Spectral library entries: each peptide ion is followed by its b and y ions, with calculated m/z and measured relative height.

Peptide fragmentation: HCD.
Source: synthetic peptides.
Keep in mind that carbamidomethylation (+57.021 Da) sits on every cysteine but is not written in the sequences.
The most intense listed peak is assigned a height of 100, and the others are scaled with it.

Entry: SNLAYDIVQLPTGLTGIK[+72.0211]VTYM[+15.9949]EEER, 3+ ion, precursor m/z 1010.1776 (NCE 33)
973.393  100 = y7
315.166  79 = b3
202.082  78 = b2
1072.462  75 = y8
1272.578  63 = y9
386.203  51 = b4
175.119  39 = y1
872.345  36 = y6
1442.683  32 = y11
664.294  27 = b6
1543.731  25 = y12
777.378  25 = b7
562.247  24 = y4
1117.589  23 = b10
304.162  22 = y2
709.282  22 = y5
549.267  20 = b5
433.204  18 = y3
956.472  15 = y16++
1004.505  15 = b9
876.446  14 = b8
1385.662  11 = y10
1911.937  11 = y16
1013.014  6 = y17++
1713.836  4 = y14
636.792  3 = y9++
1814.884  3 = y15

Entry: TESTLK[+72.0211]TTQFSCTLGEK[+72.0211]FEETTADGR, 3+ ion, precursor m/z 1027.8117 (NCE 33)
232.140  100 = y2
1025.453  87 = y9
878.385  71 = y8
1411.634  66 = y12
749.342  46 = y7
175.119  36 = y1
620.300  36 = y6
1225.570  34 = y10
519.252  28 = y5
231.098  25 = b2
347.167  22 = y3
1354.612  16 = y11
418.204  16 = y4
732.377  13 = b6
1062.531  13 = b9
1524.718  12 = y13
1625.765  10 = y14
532.261  9 = b5
1785.796  8 = y15
833.425  7 = b7
318.130  7 = b3
934.473  5 = b8

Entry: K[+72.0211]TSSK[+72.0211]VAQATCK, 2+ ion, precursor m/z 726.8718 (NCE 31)
302.171  100 = b2
389.203  49 = b3
775.420  19 = b6
676.351  17 = b5
147.113  16 = y1
846.457  11 = b7
476.235  10 = b4
479.228  8 = y4
607.287  3 = y5
1045.552  3 = b9
626.814  3 = y11++
408.191  3 = y3
974.515  2 = b8
1252.620  2 = y11
487.761  1 = b8++

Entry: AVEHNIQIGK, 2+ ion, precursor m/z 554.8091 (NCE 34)
204.134  100 = y2
171.113  73 = b2
405.235  68 = y7++
792.400  66 = b7
664.341  57 = b6
672.404  50 = y6
551.257  49 = b5
317.218  47 = y3
147.113  44 = y1
809.463  39 = y7
938.505  39 = y8
469.756  34 = y8++
437.214  28 = b4
445.277  24 = y4
519.291  22 = y9++
558.361  16 = y5

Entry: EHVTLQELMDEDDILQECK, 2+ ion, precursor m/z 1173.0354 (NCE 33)
267.109  100 = b2
366.177  68 = b3
677.329  34 = y5
307.143  24 = y2
837.410  22 = b7
905.440  21 = y7
564.245  21 = y4
467.225  20 = b4
147.113  13 = y1
436.186  12 = y3
950.494  12 = b8
790.413  11 = y6
708.367  10 = b6
580.309  9 = b5

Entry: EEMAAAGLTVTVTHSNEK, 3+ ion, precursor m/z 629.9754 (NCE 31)
147.113  100 = y1
259.092  90 = b2
815.417  89 = y16++
915.453  71 = y8
814.405  63 = y7
715.337  56 = y6
558.288  48 = y10++
1115.569  43 = y10
643.341  42 = y12++
714.378  37 = y14++
477.230  34 = y4
678.859  28 = y13++
1014.521  27 = y9
276.155  17 = y2
458.230  16 = y8++
507.764  14 = y9++
390.133  11 = b3
1285.675  7 = y12
614.830  7 = y11++
749.897  5 = y15++
603.244  5 = b6
1356.712  4 = y13
660.266  3 = b7
1228.653  3 = y11
532.207  2 = b5
461.170  2 = b4
1074.514  1 = b11
773.350  1 = b8

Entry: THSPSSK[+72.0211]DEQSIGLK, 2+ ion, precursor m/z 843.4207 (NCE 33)
1176.611  100 = y10
147.113  72 = y1
510.231  64 = b5
260.197  37 = y2
597.263  34 = b6
774.436  29 = y7
1089.579  26 = y9
326.146  9 = b3
239.114  7 = b2

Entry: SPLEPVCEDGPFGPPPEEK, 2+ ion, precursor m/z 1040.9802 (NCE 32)
427.219  100 = b4
298.176  61 = b3
1654.742  57 = y15
696.356  44 = y6
599.304  33 = y5
1054.520  32 = y10
753.378  32 = y7
827.875  31 = y15++
185.092  27 = b2
997.464  20 = y18++
1458.621  15 = y13
1298.590  14 = y12
147.113  12 = y1
276.155  12 = y2
502.251  11 = y4
729.814  10 = y13++
892.396  10 = y16++
1169.547  7 = y11
1027.440  7 = b9
623.340  7 = b6
1482.657  6 = b14
1385.604  6 = b13
524.271  5 = b5
783.371  5 = b7
900.446  4 = y8
1084.462  4 = b10
912.413  4 = b8
1557.689  2 = y14
1783.784  2 = y16
585.277  1 = y11++
1328.583  1 = b12
779.348  1 = y14++
1579.710  1 = b15

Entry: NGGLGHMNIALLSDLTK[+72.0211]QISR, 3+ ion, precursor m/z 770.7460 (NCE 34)
1119.600  100 = y9
965.462  76 = b10
804.457  74 = y6
1078.546  55 = b11
1032.568  42 = y8
917.541  42 = y7
703.410  40 = y5
262.151  35 = y2
503.294  30 = y4
894.425  30 = b9
781.341  30 = b8
1232.684  28 = y10
175.119  28 = y1
483.235  18 = b10++
375.235  15 = y3
1345.769  15 = y11
447.716  12 = b9++
667.298  12 = b7
391.174  10 = b8++
1191.630  9 = b12
539.777  7 = b11++
1393.689  7 = b14
536.258  6 = b6
229.093  5 = b3
172.072  5 = b2
402.732  4 = y6++
697.348  4 = b14++
342.177  3 = b4
1506.773  3 = b15
1416.806  2 = y12
352.208  2 = y5++
1607.821  2 = b16
596.319  2 = b12++
459.274  2 = y7++
1278.662  1 = b13
639.835  1 = b13++